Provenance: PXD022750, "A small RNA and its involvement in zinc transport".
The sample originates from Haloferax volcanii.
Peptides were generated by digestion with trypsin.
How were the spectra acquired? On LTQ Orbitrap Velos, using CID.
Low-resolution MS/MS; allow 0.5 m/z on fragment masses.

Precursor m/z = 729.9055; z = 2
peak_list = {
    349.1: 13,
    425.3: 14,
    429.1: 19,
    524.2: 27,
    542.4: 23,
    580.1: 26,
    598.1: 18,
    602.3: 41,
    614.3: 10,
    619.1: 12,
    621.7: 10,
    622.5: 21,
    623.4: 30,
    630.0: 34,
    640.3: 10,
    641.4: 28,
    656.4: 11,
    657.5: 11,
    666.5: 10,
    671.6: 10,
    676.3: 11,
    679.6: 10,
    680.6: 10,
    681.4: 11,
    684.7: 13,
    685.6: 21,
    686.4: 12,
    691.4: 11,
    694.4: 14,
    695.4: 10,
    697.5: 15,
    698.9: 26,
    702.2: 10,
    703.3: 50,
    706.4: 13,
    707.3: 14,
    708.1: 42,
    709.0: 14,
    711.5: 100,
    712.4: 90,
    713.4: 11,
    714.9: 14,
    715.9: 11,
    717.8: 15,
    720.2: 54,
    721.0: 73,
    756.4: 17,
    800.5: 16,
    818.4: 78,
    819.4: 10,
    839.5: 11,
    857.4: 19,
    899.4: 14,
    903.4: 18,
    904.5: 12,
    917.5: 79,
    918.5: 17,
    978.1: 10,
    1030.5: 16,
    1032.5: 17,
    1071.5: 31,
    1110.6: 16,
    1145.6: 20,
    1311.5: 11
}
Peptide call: VTIDIVDTPGVTTK [99%]
PTMs: none; Monoisotopic mass: 1457.7977 Da; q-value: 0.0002; Source protein: GTP-binding protein (FQA18_18040, A0A558FYK3); Neutral mass: 1457.796 Da; Residues whose order the peaks leave open: P9-V11, T12-K14
Annotation: y3 at 349.1; y6 at 602.3; y7 at 703.3; y8 at 818.4; y9 at 917.5; y10 at 1030.5; y11 at 1145.6; y12²⁺ at 630.0; y13²⁺ at 680.6; b4 at 429.1; b5 at 542.4; b6 at 641.4; b7 at 756.4; b8 at 857.4; b11 at 1110.6; y9-H2O at 899.4; b5-H2O at 524.2; b6-H2O at 623.4; b8-H2O at 839.5; precursor-H2O²⁺ at 721.0; y8 isotope at 819.4; y9 isotope at 918.5